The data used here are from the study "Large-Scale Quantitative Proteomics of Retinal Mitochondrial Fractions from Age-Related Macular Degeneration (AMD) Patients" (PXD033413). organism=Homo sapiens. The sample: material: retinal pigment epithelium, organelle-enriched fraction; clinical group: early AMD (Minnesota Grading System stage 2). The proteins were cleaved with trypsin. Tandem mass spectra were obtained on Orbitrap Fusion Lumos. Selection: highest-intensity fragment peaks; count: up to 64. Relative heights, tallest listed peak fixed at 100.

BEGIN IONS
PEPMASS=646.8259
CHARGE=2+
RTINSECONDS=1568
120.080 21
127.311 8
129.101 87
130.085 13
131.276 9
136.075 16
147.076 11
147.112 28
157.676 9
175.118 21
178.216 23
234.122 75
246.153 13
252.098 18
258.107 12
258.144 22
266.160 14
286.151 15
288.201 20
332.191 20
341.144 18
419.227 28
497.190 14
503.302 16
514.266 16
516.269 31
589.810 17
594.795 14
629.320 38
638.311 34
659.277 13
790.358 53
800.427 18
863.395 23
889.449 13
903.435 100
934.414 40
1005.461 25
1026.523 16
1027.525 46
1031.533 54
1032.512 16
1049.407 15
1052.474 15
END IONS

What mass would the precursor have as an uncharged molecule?
1291.637 Da, obtained as 2 × (m/z − 1.00728).

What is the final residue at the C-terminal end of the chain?
K, lysine.

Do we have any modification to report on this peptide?
Modifications to report: none.

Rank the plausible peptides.
NFKLEQEQEK, probability 99%

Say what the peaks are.
imm. F at 120.080 | y1-H2O at 129.101 | y1-NH3 at 130.085 | y1 at 147.112 | a2 at 234.122 | EQ internal at 258.107 | y2-H2O at 258.144 | b4 at 503.302 | y8++ at 516.269 | y9++ at 589.810 | p-NH3++ at 638.311 | y6 at 790.358 | b7 at 889.449 | y7 at 903.435 | y8 at 1031.533

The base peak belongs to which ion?
The signal at m/z 903.435 corresponds to y7, namely the last 7 residues (LEQEQEK), charge 1+.

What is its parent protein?
Oxysterol-binding protein-related protein 1 (OSBPL1A, Q9BXW6), residues 430 to 439.

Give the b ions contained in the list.
b4 and b7.